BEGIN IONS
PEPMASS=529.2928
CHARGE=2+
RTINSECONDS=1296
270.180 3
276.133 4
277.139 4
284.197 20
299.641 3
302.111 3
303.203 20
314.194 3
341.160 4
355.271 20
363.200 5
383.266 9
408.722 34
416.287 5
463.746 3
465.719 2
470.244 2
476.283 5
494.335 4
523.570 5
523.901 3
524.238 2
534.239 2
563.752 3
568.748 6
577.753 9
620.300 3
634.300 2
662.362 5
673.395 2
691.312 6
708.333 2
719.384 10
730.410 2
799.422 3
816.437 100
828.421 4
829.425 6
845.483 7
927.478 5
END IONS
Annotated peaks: 341.160 [int. PGW], 363.200 [y3], 408.722 [y7^2], 463.746 [y8-18^2], 476.283 [y4], 662.362 [y5], 719.384 [y6], 816.437 [y7]
Match: LQPGWITSR
Estimated probability: 99%
Not ruled out: n/a
Formula: C48H76N14O13; Monoisotopic mass: 1056.5716 Da; Error: -0.5 ppm; Intensity explained: 49%; From protein: Large ribosomal subunit protein uL16 (rplP, Q1D768); Location: 37-45; Organism: Myxococcus xanthus; Neutral mass: 1056.571 Da; Peptide ends: one end was not made by the enzyme

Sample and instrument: Sample: Myxococcus xanthus DK 1622. Recorded for this sample: strain: DK1622 background; material: cells. Proteolytic enzyme: trypsin. Data were collected with HCD fragmentation on Orbitrap Exploris 480.